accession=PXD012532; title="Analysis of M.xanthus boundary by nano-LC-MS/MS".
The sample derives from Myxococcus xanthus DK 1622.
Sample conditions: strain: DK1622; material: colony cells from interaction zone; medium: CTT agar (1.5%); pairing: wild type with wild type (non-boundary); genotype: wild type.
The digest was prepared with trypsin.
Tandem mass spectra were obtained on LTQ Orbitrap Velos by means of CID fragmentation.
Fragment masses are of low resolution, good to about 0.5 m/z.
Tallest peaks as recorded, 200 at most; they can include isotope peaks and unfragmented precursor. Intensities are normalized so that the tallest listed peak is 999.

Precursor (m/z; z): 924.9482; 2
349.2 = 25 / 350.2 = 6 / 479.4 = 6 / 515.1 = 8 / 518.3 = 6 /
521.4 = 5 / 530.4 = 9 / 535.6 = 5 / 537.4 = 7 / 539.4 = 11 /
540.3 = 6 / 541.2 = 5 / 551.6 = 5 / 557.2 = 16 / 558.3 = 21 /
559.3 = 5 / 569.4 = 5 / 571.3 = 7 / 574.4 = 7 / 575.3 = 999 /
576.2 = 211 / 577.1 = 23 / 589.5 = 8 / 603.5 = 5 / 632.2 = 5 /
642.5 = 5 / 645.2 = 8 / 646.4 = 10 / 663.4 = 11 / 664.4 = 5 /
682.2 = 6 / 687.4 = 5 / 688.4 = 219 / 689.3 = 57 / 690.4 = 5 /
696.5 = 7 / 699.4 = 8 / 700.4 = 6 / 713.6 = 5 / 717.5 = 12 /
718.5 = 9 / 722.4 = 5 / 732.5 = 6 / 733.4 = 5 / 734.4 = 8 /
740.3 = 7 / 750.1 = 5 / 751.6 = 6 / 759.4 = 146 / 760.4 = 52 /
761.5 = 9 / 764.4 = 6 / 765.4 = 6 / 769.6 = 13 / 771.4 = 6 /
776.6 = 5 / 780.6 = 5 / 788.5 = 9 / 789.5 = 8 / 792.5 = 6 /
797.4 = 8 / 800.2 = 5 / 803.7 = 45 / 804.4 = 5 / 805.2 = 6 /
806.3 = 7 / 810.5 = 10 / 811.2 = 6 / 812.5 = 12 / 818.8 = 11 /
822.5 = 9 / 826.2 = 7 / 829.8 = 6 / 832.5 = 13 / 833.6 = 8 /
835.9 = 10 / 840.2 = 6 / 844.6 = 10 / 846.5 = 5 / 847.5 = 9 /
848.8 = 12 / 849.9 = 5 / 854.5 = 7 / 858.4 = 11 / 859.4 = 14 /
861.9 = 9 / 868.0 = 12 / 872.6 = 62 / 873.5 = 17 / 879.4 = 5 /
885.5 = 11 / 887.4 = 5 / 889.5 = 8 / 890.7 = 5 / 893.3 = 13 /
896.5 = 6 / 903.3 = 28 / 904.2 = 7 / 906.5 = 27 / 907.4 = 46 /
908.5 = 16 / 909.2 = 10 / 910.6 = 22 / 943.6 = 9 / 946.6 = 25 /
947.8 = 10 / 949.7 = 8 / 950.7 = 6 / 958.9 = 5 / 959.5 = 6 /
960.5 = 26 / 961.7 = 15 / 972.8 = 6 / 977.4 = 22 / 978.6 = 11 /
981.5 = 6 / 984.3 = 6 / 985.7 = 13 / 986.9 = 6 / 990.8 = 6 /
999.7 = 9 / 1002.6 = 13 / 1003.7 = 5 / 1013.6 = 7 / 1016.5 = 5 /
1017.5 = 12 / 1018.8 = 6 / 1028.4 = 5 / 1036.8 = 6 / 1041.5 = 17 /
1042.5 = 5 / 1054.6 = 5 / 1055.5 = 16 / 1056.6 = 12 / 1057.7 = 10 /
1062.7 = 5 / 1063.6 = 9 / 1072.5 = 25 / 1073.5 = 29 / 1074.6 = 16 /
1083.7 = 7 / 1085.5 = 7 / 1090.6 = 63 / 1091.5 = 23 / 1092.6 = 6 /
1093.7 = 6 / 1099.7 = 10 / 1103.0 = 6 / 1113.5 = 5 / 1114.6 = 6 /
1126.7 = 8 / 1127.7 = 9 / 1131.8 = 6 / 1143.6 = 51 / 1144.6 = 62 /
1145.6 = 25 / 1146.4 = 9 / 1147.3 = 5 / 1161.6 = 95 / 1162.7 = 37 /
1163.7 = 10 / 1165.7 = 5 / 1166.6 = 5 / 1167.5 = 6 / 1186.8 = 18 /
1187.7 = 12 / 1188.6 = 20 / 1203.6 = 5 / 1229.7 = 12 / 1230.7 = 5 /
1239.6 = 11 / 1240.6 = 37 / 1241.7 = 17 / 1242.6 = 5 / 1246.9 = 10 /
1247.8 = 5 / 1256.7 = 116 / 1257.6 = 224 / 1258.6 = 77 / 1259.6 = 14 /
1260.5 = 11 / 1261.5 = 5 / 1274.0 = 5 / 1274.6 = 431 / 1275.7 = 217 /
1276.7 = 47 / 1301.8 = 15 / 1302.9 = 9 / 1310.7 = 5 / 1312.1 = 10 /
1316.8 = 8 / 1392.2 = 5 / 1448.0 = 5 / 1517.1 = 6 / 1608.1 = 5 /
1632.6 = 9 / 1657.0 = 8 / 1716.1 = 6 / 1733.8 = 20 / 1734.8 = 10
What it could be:
1) ATC(+57.02)NTDSNLLAIPESSR, 99%
Theoretical neutral mass: 1847.8683 Da
Cleavages seen: 5 of 16
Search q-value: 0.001
Source protein: TonB-dependent transporter Oar (oar, P38370)
Position in protein: 724-740
Organism: Myxococcus xanthus
Peptide ends: one end was not made by the enzyme
Identified fragments:
y5 575.3
b12 1274.6
b12-NH3 1257.6
y6 688.4
b12 13C 1275.7
y5 13C 576.2
y7 759.4
b12-H2O 1256.7
b11 1161.6
b12-NH3 13C 1258.6
b10 1090.6
y8 872.6
b11-NH3 1144.6
y6 13C 689.3
y7 13C 760.4
b11-H2O 1143.6
b11 13C 1162.7
b10-NH3 1073.5
b9-NH3 960.5
b10-H2O 1072.5
y3 349.2
b11-NH3 13C 1145.6
b10 13C 1091.5
b9 977.4
y5-NH3 558.3
y8 13C 873.5
b10-NH3 13C 1074.6
b9-NH3 13C 961.7
y3 13C 350.2
y5-NH3 13C 559.3